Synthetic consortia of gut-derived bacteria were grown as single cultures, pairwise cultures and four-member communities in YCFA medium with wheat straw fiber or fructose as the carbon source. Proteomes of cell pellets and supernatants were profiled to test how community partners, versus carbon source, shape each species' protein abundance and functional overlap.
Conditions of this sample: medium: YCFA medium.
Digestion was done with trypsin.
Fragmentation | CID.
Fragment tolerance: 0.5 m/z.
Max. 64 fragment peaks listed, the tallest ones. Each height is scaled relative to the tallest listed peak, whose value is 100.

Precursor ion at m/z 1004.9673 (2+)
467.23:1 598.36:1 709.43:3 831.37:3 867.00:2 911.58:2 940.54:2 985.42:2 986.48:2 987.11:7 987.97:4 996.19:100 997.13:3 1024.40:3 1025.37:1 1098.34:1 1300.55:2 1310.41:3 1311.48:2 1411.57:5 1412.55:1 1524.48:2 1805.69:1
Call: EFAHLTGNDISDNDLYGK [almost certain]
Modifications: none
Theoretical neutral mass: 2007.9174 Da
Precursor error: +1.3 ppm
Intensity explained: 87%
Taxon: Butyrivibrio fibrisolvens
Neutral mass: 2007.920 Da
What each peak is: 709.43 = y6; 911.58 = y8; 1024.40 = y9; 1310.41 = y12; 1411.57 = y13; 1524.48 = y14; 831.37 = y15^2+; 985.42 = b9; 1098.34 = b10; 1300.55 = b12; 1805.69 = b16; 467.23 = b4-H2O; 996.19 = precursor-H2O^2+; 1025.37 = y9 isotope; 1311.48 = y12 isotope; 1412.55 = y13 isotope